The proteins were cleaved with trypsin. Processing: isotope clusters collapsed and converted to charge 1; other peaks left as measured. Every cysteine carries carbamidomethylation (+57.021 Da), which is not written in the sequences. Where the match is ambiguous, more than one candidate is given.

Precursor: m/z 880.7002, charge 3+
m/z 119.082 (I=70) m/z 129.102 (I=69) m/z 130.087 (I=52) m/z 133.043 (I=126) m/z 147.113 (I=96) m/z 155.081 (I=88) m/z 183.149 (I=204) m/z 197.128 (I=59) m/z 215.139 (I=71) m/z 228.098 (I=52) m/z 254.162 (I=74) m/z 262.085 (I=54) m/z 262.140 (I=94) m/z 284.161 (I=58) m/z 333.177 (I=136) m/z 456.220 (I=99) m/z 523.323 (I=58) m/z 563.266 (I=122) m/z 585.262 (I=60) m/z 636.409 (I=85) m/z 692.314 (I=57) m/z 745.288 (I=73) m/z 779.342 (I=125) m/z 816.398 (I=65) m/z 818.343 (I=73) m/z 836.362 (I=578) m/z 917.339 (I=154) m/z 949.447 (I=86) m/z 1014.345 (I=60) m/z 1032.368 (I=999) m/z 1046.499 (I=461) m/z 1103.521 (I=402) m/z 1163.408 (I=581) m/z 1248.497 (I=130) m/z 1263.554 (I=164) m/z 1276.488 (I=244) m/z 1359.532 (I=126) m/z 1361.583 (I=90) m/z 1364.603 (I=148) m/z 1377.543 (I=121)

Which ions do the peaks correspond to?
| m/z | ion |
|---|---|
| 129.102 | y_1-H2O |
| 130.087 | y_1-NH3 |
| 133.043 | immonium C(cam) |
| 147.113 | y_1 |
| 155.081 | int(GP) |
| 197.128 | int(LT-H2O) |
| 215.139 | int(LT) |
| 254.162 | b_2 |
| 262.085 | int(TC) |
| 262.140 | y_2 |
| 333.177 | y_3 |
| 456.220 | b_4 |
| 563.266 | y_5 |
| 585.262 | b_5 |
| 692.314 | y_6 |
| 745.288 | b_6 |
| 779.342 | y_7 |
| 836.362 | y_8 |
| 917.339 | b_8 |
| 949.447 | y_9 |
| 1032.368 | b_9 |
| 1046.499 | y_10 |
| 1103.521 | y_11 |
| 1163.408 | b_10 |
| 1248.497 | a_11 |
| 1263.554 | y_12 |
| 1276.488 | b_11 |
| 1359.532 | b_12-H2O |
| 1364.603 | y_13 |
| 1377.543 | b_12 |

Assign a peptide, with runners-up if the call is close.
RPSDECGDDMLTCGPIGSETEADK
Assignment confidence: 99%

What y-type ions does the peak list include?
y1, y2, y3, y5, y6, y7, y8, y9, y10, y11, y12 and y13.